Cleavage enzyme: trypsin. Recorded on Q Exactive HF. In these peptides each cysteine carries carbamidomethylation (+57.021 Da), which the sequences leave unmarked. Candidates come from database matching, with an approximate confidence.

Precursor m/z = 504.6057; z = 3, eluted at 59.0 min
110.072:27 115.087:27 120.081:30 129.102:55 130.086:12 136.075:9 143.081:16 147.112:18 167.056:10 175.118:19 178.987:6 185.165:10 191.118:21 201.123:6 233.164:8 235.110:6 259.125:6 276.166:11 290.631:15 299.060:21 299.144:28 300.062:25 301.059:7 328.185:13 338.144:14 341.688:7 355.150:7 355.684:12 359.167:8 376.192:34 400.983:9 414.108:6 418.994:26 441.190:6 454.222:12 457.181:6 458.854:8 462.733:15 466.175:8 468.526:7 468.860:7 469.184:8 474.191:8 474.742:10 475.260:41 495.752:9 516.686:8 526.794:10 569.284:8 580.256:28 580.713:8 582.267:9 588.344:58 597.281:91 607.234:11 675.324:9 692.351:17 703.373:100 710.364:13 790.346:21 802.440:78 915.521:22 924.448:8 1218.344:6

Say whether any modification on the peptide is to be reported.
No, none to report.

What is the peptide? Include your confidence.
{"KMAEHIVDLVSNR": 0.99}

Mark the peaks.
110.072: imm(H)
175.118: y1
290.631: b5-NH3++
299.144: b5++
328.185: internal IVD
338.144: internal AEH
355.684: b6++
359.167: y3-NH3
376.192: y3
454.222: b8-NH3++
462.733: b8++
469.184: internal MAEH
475.260: y4
526.794: y9++
569.284: a5
580.256: b5-NH3
588.344: y5
597.281: b5
692.351: y12++
703.373: y6
710.364: b6
802.440: y7
915.521: y8
924.448: b8

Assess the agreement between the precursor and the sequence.
Since the calculated m/z is 504.6048, the error works out to +1.8 ppm.

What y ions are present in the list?
y1, y3, y4, y5, y6, y7, y8, y9 and y12.

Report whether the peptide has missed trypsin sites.
1 missed, following K1.

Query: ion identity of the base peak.
What appears at m/z 703.373 is y6, namely the last 6 residues (DLVSNR), charge 1+.